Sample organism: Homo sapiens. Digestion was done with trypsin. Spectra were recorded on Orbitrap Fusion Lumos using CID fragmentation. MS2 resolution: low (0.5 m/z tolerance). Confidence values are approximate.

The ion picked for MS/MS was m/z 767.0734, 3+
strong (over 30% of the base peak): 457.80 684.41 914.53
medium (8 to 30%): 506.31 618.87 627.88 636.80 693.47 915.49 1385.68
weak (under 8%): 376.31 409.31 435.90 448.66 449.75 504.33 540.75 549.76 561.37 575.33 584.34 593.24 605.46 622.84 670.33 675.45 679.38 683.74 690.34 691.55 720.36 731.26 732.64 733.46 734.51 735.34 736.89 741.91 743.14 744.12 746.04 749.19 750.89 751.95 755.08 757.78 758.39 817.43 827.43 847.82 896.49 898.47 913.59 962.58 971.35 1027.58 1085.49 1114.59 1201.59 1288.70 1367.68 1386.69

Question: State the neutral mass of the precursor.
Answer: M = (m/z − 1.00728) × 3 = 2298.198 Da.

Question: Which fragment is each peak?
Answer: 605.46 [y3+ +TQK[TMT6plex]], 720.36 [y4+ +D], 817.43 [y5+ +P], 914.53 [y6+ +P], 457.80 [y6++], 1027.58 [y7+ +L], 1114.59 [y8+ +S], 1288.70 [y10+ +SS], 449.75 [b6++], 506.31 [b7++ +I], 549.76 [b8++ +S], 593.24 [b9++ +S], 636.80 [b10++ +S], 1385.68 [b11+ +L], 693.47 [b11++], 741.91 [b12++ +P], 847.82 [b14++ +PD], 913.59 [y15-H2O++], 584.34 [b9-H2O++], 627.88 [b10-H2O++], 1367.68 [b11-H2O+], 684.41 [b11-H2O++], 915.49 [y6+ isotope], 1386.69 [b11+ isotope]

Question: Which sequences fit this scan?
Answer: [TMT6plex]-EPSSMHISSSLPPDTQK[TMT6plex]
Estimated confidence: high
Alternatives: -

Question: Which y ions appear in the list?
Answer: y3, y4, y5, y6, y7, y8 and y10.